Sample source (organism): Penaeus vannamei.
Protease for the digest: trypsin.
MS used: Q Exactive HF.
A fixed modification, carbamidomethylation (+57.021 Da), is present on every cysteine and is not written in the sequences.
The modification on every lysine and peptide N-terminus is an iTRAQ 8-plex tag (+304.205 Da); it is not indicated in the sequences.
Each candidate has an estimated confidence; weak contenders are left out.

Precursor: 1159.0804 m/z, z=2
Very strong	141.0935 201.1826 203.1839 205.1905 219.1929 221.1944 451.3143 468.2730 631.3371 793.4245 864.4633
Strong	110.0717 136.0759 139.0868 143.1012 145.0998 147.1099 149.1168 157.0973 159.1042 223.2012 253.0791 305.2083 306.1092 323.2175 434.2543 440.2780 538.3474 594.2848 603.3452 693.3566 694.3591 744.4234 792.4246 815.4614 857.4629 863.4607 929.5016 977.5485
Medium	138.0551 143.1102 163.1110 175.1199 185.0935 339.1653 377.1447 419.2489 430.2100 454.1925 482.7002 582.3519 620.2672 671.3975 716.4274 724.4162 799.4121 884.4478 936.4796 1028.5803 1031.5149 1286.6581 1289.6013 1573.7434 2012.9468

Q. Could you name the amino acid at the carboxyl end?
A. It is lysine (K).

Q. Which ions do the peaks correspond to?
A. y1+ +K (451.3143) | y2+ +S (538.3474) | y4+ +GE (724.4162) | y5+ +C (884.4478) | y6+ +F (1031.5149) | y8+ +EE (1289.6013) | y11+ +ANV (1573.7434) | b1+ +Y (468.2730) | b2+ +Y (631.3371) | b3+ +I (744.4234) | b4+ +A (815.4614) | b5+ +N (929.5016) | b6+ +V (1028.5803) | b8+ +EE (1286.6581) | a1+ (440.2780) | a2+ (603.3452) | a3+ (716.4274) | Imm-Y (136.0759)

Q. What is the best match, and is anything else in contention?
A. YYIANVEEFCGESK - 99%

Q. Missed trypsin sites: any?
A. None present.